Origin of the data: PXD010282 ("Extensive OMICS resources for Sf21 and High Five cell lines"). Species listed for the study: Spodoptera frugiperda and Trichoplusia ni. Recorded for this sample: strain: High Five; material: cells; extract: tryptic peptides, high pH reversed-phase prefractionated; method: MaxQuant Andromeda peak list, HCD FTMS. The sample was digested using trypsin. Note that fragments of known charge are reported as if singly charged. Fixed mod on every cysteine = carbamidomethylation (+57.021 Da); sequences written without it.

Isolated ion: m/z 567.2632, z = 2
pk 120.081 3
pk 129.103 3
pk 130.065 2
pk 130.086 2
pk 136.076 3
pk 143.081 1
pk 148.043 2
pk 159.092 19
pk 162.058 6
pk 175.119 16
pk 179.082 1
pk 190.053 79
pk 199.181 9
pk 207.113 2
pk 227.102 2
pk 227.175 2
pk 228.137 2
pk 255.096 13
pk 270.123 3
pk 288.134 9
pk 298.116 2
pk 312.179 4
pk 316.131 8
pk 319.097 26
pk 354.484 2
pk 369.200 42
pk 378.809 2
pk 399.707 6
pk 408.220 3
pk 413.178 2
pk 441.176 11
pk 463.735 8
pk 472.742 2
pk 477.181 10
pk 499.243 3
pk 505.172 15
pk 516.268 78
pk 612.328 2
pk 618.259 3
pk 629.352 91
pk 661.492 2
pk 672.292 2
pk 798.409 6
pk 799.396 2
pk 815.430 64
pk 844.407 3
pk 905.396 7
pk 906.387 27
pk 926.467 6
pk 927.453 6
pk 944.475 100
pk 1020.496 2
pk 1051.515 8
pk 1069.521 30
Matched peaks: 120.081 F immonium | 159.092 W immonium | 162.058 a1 | 175.119 y1 | 190.053 b1 | 255.096 b2-64 | 288.134 int(EW-28) | 298.116 int(EW-18) | 312.179 y2 | 316.131 int(EW) | 319.097 b2 | 369.200 y3 | 399.707 y6-17(2+) | 408.220 y6(2+) | 441.176 b3-64 | 463.735 y7-18(2+) | 472.742 y7(2+) | 477.181 a3 | 499.243 y4-17 | 505.172 b3 | 516.268 y4 | 612.328 y5-17 | 618.259 b4 | 629.352 y5 | 798.409 y6-17 | 815.430 y6 | 926.467 y7-18 | 927.453 y7-17 | 944.475 y7
Putative peptide: [+42.0106]-M[+15.9949]EWLFGHR
Conf.: firm
Theoretical neutral mass: 1132.5124 Da | Cleavages seen: 7 of 7 | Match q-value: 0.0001